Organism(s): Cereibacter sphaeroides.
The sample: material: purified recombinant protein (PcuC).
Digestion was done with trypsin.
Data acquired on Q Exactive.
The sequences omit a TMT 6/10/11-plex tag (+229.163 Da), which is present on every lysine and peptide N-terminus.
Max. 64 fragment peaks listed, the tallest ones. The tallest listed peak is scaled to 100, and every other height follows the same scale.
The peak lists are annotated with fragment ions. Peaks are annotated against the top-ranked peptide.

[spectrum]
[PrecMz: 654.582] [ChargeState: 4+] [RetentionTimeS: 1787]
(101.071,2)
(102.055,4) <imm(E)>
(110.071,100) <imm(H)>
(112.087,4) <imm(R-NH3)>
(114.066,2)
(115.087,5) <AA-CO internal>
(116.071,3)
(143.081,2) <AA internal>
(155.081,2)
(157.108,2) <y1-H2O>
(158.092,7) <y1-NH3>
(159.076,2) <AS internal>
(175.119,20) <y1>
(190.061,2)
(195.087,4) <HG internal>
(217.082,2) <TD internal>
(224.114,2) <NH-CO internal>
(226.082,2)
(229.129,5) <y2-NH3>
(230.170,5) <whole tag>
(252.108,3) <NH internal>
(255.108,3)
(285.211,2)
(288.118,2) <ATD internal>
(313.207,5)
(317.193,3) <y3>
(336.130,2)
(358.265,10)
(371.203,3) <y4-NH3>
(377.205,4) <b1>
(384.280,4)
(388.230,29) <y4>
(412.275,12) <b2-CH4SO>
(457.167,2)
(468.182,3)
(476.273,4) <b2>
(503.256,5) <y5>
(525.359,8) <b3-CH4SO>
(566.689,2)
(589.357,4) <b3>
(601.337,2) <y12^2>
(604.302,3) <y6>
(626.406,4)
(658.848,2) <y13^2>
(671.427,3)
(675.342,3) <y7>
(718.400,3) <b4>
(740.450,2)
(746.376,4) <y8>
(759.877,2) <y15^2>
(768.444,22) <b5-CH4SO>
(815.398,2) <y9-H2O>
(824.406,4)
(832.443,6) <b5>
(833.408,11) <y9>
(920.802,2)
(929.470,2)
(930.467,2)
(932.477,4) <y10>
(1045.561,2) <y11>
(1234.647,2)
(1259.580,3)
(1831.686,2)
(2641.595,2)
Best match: M[Oxidation]VIENHGASDDRLVSAATDAAAR 99%
Mods: oxidation on M1 | Formula: C104[13C]4H180N33[15N]O39S | Matched intensity: 81% | Bonds covered: 18 of 22 | Species: Cereibacter sphaeroides | Peptide ends: one end was not made by the enzyme | Residues whose order the peaks leave open: H6-A8, S9-D10